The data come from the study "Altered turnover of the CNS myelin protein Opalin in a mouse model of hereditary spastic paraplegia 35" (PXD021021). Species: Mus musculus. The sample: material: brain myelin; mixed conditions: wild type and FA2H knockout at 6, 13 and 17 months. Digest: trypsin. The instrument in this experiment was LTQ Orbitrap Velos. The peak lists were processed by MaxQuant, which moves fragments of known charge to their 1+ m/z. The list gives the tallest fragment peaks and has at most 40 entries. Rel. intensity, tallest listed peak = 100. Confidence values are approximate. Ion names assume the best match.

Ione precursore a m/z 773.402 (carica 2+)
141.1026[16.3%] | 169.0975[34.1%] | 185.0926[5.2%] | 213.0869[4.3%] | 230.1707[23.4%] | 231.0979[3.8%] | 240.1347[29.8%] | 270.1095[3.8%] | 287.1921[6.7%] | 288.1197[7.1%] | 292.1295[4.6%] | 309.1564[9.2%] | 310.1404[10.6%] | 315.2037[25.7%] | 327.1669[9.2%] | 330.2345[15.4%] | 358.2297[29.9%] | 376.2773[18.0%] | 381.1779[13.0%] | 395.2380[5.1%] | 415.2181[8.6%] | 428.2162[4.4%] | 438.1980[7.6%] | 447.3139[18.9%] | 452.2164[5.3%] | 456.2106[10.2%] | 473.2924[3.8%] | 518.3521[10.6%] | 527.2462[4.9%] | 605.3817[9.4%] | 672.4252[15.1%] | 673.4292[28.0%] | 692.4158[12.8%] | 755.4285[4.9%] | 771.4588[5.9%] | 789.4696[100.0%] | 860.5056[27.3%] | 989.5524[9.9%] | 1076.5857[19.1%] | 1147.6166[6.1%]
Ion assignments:
- y6, 789.4696
- int(PA), 169.0975
- int(PAA), 240.1347
- y7, 860.5056
- tag ion, 230.1707
- y9, 1076.5857
- y2, 447.3139
- y1, 376.2773
- int(PA-CO), 141.1026
- b4-H2O, 381.1779
- y5, 692.4158
- y3, 518.3521
- b3-H2O, 310.1404
- int(PAASE), 456.2106
- y8, 989.5524
- y4, 605.3817
- int(PAAS), 327.1669
- int(ASE), 288.1197
- y10, 1147.6166
- y6-H2O, 771.4588
- b5-H2O, 452.2164
- int(PS), 185.0926
- int(PAASEA), 527.2462
- b2-H2O, 213.0869
- int(ASE-H2O), 270.1095
- b2, 231.0979
Best hit: ETPAASEAPSSAAK[TMT6plex], confident
Formula: C62[13C]4H109N16[15N]O25
Calculated mass: 1544.7885 Da
Explained intensity: 71%
Protein match: Brain acid soluble protein 1 (Basp1, Q91XV3)
Taxon: Mus musculus
Stretches of unproven order: E1-T2, P3-A4